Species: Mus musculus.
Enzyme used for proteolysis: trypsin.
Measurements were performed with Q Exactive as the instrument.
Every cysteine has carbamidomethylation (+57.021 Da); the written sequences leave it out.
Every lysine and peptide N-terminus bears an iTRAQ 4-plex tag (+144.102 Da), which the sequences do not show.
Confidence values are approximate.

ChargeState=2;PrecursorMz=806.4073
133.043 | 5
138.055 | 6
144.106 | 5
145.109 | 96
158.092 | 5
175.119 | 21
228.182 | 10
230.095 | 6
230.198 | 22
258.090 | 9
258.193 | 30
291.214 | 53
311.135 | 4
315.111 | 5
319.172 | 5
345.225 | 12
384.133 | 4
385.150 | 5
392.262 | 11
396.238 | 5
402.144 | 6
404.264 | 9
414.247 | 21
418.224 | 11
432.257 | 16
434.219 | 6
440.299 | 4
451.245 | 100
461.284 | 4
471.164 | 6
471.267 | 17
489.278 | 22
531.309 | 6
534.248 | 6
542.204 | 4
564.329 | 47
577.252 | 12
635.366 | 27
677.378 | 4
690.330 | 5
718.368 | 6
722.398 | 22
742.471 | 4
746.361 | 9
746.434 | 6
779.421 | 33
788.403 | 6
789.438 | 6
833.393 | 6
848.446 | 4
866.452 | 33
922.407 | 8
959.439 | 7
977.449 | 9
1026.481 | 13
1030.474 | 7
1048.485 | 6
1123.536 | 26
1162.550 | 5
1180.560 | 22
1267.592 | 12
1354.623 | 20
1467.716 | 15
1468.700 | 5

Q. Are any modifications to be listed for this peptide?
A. No, none to report.

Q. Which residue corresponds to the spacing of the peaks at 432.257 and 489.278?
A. Observed 57.021, residue mass 57.021, matched to glycine (G).

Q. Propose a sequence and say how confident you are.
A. {"ISSGPCSGSALCK": 0.99}

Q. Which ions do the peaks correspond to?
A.
451.25,y2
145.11,tag ion
291.21,y1
564.33,y3
779.42,y6
866.45,y7
258.19,b1
635.37,y4
1123.54,y9
722.40,y5
489.28,b4
230.20,a1
1180.56,y10
414.25,b3-H2O
1354.62,y12
471.27,b4-H2O
432.26,b3
1026.48,y8
1267.59,y11
345.23,b2
404.26,a3
258.09,int(PC)
746.36,b6
977.45,b9
959.44,b9-H2O
1030.47,b10-H2O
434.22,y2-NH3
718.37,a6
833.39,b7
1048.49,b10
230.10,int(PC-CO)
402.14,int(SGPC)
133.04,imm C(cam)
315.11,int(GPC)
1162.55,y10-H2O
461.28,a4
848.45,y7-H2O

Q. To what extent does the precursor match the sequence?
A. A theoretical m/z of 806.4073 puts the error at 0.0 ppm.

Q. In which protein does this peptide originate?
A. Tektin-5 (Tekt5, G5E8A8), residues 502 to 514.